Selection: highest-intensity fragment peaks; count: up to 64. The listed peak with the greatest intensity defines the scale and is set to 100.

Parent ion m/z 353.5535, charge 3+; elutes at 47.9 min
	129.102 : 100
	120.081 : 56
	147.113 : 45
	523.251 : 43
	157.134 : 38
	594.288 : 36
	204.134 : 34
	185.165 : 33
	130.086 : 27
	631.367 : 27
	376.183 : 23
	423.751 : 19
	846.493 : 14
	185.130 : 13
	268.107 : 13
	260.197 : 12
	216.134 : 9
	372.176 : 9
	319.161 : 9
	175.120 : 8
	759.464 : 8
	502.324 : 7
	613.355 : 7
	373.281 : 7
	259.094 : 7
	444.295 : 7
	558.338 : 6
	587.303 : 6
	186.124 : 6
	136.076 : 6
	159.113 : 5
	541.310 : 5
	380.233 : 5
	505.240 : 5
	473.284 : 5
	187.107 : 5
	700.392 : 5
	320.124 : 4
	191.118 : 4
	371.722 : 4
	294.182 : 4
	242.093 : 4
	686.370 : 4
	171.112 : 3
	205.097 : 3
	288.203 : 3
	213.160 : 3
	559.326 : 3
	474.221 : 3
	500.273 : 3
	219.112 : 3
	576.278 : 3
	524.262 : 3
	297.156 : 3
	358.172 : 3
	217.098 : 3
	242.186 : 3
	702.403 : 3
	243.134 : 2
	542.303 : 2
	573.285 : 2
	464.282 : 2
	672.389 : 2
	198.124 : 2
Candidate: LVSKEELLK, probability 99%
Modifications: none
Theoretical neutral mass: 1057.6383 Da
Mass error: +0.3 ppm
Bond coverage: 8 of 8
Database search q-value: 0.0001
Order taken from the database: none
Assigned peaks: 129.102 y1-H2O; 130.086 y1-NH3; 147.113 y1; 185.165 a2; 213.160 b2; 242.186 y2-H2O; 260.197 y2; 371.722 y6-NH3++; 372.176 int(EEL); 373.281 y3; 380.233 y6++; 423.751 y7++; 464.282 y8-H2O++; 473.284 y8++; 474.221 int(SKEE); 500.273 int(KEEL); 502.324 y4; 613.355 y5-H2O; 631.367 y5; 686.370 b6; 759.464 y6; 846.493 y7
Probable second peptide in the scan: LAFGDGK/2 at m/z 354.19, with 185.130 b2; 204.134 y2; 319.161 y3; 376.183 y4; 523.251 y5; 594.288 y6

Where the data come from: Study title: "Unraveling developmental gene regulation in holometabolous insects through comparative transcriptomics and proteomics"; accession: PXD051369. Biological source: Bombyx mori. Sample details: material: whole animal; time: egg, freshly laid (white); stage: egg. The sample was digested using trypsin. The mass spectrometer used was Orbitrap Exploris 480, with HCD as the fragmentation method.